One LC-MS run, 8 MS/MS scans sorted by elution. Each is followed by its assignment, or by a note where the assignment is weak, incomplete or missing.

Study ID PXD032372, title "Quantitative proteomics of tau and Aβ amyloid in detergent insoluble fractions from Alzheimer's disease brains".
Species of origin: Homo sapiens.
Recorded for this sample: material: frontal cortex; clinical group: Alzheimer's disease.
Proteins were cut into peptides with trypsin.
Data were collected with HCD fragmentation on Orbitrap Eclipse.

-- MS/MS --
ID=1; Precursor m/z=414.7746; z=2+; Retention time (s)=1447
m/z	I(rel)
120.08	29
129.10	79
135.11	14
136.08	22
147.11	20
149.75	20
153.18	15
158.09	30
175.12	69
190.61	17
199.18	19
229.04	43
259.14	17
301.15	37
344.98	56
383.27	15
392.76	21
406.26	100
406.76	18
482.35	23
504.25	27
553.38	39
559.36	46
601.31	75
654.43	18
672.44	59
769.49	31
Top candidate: RLIVATR
Confidence in the match: fairly high, 95%
Next best: none in contention
Mass error: +0.6 ppm; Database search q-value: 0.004
Fragment matches: {"precursor-NH3 2+": 406.26, "y_1": 175.12, "y_6": 672.44, "y_5": 559.36, "b_5": 553.38, "y_1-NH3": 158.09, "b_4": 482.35, "b_6": 654.43, "y_2-NH3": 259.14, "b_3": 383.27}

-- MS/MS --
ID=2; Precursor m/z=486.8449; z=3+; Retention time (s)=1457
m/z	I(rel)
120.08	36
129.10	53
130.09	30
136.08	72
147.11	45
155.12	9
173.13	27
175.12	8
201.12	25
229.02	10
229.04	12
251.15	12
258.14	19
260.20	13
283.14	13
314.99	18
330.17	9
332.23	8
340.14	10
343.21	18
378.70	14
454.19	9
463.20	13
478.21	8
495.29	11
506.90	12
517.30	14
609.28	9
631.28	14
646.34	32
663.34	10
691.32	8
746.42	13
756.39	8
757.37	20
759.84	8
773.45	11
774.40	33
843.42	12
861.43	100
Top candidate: no confident match

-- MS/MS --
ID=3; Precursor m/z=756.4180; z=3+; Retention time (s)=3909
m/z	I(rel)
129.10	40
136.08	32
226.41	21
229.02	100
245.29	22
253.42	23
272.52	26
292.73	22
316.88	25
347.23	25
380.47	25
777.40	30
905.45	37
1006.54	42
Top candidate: KPPLAPVVSTSTALQQYQNPK
Confidence in the match: low, 60%
Next best: none in contention
Fragment matches: {"y_1-H2O": 129.10, "y_7": 905.45, "imm Y": 136.08, "y_6": 777.40}

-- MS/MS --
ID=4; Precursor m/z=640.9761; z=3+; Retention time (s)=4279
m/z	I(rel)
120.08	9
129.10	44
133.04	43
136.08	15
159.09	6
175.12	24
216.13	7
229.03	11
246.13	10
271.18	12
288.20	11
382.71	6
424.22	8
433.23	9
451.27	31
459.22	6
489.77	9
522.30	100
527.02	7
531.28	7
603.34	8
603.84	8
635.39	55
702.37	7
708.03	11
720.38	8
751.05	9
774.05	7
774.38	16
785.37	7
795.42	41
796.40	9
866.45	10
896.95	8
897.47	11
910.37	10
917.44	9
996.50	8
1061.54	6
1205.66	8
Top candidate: no peptide assigned
Seems to contain ions of: NSKPVHTTILNPHIHLM[Oxidation]GDESAC[Carbamidomethyl]IAYIR, 5+, precursor 641.53. Ions: y_1 175.12, y_2 288.20, y_3 451.27, y_4 522.30, y_5 635.39, y_6 795.42, y_7 866.45, b_11 1205.66

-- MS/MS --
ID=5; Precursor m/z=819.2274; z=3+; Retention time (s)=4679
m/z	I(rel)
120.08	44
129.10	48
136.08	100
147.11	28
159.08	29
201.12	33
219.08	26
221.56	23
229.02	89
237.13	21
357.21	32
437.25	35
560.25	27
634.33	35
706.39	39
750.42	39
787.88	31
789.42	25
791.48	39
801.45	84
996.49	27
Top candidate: unassigned

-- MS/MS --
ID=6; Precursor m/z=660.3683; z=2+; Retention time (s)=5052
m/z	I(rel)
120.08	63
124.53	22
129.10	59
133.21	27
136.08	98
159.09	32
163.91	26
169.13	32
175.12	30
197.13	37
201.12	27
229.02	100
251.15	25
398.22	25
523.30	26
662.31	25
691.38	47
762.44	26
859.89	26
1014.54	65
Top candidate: not identified

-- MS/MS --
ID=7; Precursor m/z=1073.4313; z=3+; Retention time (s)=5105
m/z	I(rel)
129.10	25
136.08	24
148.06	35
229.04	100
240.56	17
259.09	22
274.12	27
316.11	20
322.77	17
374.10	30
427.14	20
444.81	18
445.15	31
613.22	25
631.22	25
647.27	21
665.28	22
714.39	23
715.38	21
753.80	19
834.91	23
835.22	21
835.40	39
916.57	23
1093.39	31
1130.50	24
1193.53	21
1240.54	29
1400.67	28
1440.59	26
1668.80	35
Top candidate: unassigned

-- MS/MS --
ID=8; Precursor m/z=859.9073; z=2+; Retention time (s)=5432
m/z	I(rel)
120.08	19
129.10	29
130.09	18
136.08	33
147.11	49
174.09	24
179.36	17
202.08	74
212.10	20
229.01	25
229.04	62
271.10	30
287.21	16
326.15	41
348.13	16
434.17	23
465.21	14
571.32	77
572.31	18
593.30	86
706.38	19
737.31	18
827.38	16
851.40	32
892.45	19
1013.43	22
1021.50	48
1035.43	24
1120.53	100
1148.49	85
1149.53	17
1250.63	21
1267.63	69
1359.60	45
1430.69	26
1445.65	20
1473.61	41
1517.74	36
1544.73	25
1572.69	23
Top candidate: unknown